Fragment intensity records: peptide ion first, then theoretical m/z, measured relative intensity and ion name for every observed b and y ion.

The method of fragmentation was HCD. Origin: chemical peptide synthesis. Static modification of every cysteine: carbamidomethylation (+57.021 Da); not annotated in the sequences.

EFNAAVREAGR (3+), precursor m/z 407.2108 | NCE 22
232.140 20 y2
277.118 20 b2
294.664 220 y5²⁺
303.178 30 y3
344.198 589 y6²⁺
379.717 889 y7²⁺
415.236 609 y8²⁺
432.220 40 y4
472.257 999 y9²⁺
545.791 80 y10²⁺

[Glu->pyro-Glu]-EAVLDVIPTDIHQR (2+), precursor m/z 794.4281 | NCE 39
175.119 110 y1
183.076 10 b2
282.145 340 b3
303.178 80 y2
395.229 360 b4
433.728 80 y7²⁺
440.236 110 y3
510.256 519 b5
553.320 480 y4
609.324 20 b6
668.347 70 y5
769.395 70 y6
866.448 999 y7
979.532 210 y8
1078.600 80 y9
1193.627 80 y10

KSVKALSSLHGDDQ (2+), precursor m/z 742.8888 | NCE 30
147.076 190 y1
216.134 70 b2
262.103 140 y2
315.203 240 b3
434.152 190 y4
443.298 270 b4
514.335 110 b5
526.317 200 b10²⁺
554.827 90 b11²⁺
571.211 519 y5
585.791 70 y11²⁺
612.341 360 b12²⁺
627.419 230 b6
635.325 120 y12²⁺
669.854 999 b13²⁺
678.841 340 y13²⁺
684.295 110 y6
714.451 110 b7
771.327 210 y7
801.483 30 b8
858.359 450 y8
914.567 240 b9
971.443 340 y9
1042.480 519 y10
1051.626 230 b10
1170.575 320 y11
1269.643 110 y12
1356.675 150 y13

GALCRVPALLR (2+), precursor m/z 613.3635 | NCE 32
129.066 50 b2
175.119 999 y1
242.150 100 b3
288.203 70 y2
329.179 10 b6²⁺
377.705 40 b7²⁺
401.287 30 y3
402.181 40 b4
412.777 60 y7²⁺
413.224 80 b8²⁺
469.766 100 b9²⁺
472.324 20 y4
492.792 50 y8²⁺
526.308 40 b10²⁺
549.334 50 y9²⁺
558.282 220 b5
569.377 799 y5
584.853 30 y10²⁺
657.350 180 b6
668.445 410 y6
754.403 10 b7
825.440 220 b8
938.524 390 b9
1051.608 430 b10

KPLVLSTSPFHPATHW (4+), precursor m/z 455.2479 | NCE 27
205.097 100 y1
226.155 60 b2
276.199 10 b5²⁺
306.150 220 y5²⁺
319.715 40 b6²⁺
331.496 130 y8³⁺
339.239 150 b3
342.156 70 y2
360.507 50 y9³⁺
374.680 120 y6²⁺
394.189 10 y10³⁺
438.307 999 b4
443.204 20 y3
448.214 70 y7²⁺
496.741 889 y8²⁺
514.241 60 y4
540.257 509 y9²⁺
551.392 370 b5
590.780 280 y10²⁺
611.294 400 y5
634.296 400 y11²⁺
638.424 90 b6
690.838 30 y12²⁺
739.471 60 b7
748.353 90 y6
895.421 40 y7
992.474 50 y8
1079.506 20 y9

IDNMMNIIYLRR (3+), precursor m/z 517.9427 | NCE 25
175.119 10 y1
229.118 120 b2
343.161 40 b3
474.293 40 y7²⁺
539.813 180 y8²⁺
605.333 120 y9²⁺
662.355 779 y10²⁺
719.868 999 y11²⁺

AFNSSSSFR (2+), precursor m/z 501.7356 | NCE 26
175.119 20 y1
219.113 330 b2
322.187 20 y2
333.156 80 b3
392.683 60 y7²⁺
409.219 50 y3
420.188 40 b4
466.217 60 y8²⁺
496.251 160 y4
583.283 290 y5
670.315 400 y6
784.358 999 y7
931.427 20 y8

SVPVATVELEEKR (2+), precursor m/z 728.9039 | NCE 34
175.119 160 y1
187.108 70 b2
284.160 60 b3
303.214 190 y2
432.257 80 y3
451.751 30 y7²⁺
502.275 40 y8²⁺
537.793 160 y9²⁺
561.299 90 y4
587.327 60 y10²⁺
635.854 500 y11²⁺
674.383 200 y5
803.426 390 y6
902.494 300 y7
1003.542 509 y8
1074.579 999 y9
1173.647 210 y10
1270.700 340 y11

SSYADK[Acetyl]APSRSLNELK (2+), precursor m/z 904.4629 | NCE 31
147.113 240 y1
260.197 180 y2
338.135 90 b3
642.867 330 y11²⁺
700.381 80 y12²⁺
735.899 90 y13²⁺
774.868 100 b14²⁺
817.431 190 y14²⁺
1043.584 999 y9
1114.621 490 y10
1284.727 200 y11
1305.643 80 b12
1548.729 190 b14
1661.813 70 b15